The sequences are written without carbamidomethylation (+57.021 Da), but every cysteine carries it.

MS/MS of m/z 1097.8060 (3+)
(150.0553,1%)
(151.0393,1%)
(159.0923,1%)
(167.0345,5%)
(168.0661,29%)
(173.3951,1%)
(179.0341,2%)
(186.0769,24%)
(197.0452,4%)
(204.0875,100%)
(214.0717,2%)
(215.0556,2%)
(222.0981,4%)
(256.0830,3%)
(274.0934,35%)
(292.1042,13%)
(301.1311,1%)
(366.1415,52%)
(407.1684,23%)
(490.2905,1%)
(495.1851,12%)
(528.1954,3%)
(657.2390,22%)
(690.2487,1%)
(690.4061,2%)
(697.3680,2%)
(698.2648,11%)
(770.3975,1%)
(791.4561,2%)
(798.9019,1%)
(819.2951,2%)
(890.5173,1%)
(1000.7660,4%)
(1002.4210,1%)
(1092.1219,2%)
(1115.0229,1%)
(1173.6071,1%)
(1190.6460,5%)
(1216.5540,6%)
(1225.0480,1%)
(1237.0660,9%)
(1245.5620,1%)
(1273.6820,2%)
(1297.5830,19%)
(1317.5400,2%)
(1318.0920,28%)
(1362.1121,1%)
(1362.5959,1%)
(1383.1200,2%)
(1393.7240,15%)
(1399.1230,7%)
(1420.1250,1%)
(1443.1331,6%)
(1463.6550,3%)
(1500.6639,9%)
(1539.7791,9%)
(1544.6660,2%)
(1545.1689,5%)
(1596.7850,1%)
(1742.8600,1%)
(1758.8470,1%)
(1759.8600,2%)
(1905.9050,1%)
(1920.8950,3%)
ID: WN[Glycan:HexNAc5Hex4Fuc1NeuAc1]VTSLETLK [fairly confident]
Elemental formula: C135H219N19O74
Precursor mass error: +0.1 ppm
Bonds covered: 4 of 9
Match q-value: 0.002
Protein match: Mesothelin (MSLN, Q13421)
Stretches of unproven order: W1-N2, S5-L6, E7-K10
Fragment ions: y4 490.2905 | y6 690.4061 | y7 791.4561 | y8 890.5173 | b2 301.1311 | HexNAc-2H2O 168.0661 | HexNAc-H2O 186.0769 | HexNAc 204.0875 | NeuAc-H2O 274.0934 | NeuAc 292.1042 | HexHexNAc 366.1415 | Hex2HexNAc 528.1954 | HexHexNAcNeuAc 657.2390 | Y1 2+ 697.3680 | Y1+Fuc 2+ 770.3975 | Y2 2+ 798.9019 | Y0 1190.6460 | Y1 1393.7240 | Y1+Fuc 1539.7791 | Y2+Fuc 1742.8600 | Y3 1758.8470 | immonium W 159.0923 | Y3 isotope 1759.8600

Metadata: Sample species: Homo sapiens. The study maps the protease cleavage sites that release shed mesothelin (MSLN) from cells, to support an antibody and CAR T cells that bind the juxta-membrane region. Shed MSLN was immunoaffinity-purified from patient ascites, fractionated and trypsin-digested to identify its C-terminal ends by LC-MS. Sample details: material: ascites fluid; extract: anti-mesothelin immunoaffinity purified shed mesothelin, trypsin digest; fraction: fraction 3. Protease: trypsin. Instrument used: Orbitrap Fusion.